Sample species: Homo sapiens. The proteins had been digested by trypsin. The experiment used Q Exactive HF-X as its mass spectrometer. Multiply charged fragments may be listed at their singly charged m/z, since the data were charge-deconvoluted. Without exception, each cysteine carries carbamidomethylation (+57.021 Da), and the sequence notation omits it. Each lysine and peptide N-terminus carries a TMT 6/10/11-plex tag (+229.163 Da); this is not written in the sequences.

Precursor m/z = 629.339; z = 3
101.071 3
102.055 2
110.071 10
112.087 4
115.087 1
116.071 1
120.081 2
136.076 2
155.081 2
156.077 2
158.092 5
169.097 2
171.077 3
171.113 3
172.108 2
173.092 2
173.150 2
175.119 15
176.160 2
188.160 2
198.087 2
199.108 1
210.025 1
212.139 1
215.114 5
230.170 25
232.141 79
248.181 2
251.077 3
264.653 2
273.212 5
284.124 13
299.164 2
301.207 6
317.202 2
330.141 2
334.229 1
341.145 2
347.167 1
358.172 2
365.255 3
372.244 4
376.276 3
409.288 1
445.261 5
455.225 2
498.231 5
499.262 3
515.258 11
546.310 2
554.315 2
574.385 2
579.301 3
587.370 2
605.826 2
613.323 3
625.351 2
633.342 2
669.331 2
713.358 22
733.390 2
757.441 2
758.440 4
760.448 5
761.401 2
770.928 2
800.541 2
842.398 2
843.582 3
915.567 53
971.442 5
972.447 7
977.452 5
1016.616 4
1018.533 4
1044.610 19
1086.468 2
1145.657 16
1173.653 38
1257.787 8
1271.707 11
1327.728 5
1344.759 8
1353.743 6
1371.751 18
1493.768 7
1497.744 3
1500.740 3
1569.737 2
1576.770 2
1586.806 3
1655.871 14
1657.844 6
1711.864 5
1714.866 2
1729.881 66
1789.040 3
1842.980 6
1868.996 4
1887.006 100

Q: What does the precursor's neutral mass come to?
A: 1884.995 Da, the result of (m/z minus 1.00728) times 3.

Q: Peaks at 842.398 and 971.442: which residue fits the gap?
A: Delta = 129.044; match: glutamate (E) (residue mass 129.043).

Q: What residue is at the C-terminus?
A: Residue: arginine (R).

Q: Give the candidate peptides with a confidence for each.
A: AAKADEEPTPADGR
Posterior probability: 99%
Not ruled out: -

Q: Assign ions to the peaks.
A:
175.119,y1
232.141,y2
347.167,y3
515.258,y5
713.358,y7
842.398,y8
971.442,y9
1086.468,y10
301.207,b1
372.244,b2
365.255,b3^2
800.541,b4
915.567,b5
1044.610,b6
1173.653,b7
1371.751,b9
158.092,y1-NH3
215.114,y2-NH3
330.141,y3-NH3
498.231,y5-NH3
1497.744,y12-NH3
1353.743,b9-H2O
273.212,a1
1016.616,a6
1145.657,a7
169.097,internal PA
171.113,internal PT-CO
199.108,internal PT
284.124,internal PAD
341.145,internal PADG
102.055,immonium E
112.087,immonium R-NH3
230.170,tag ion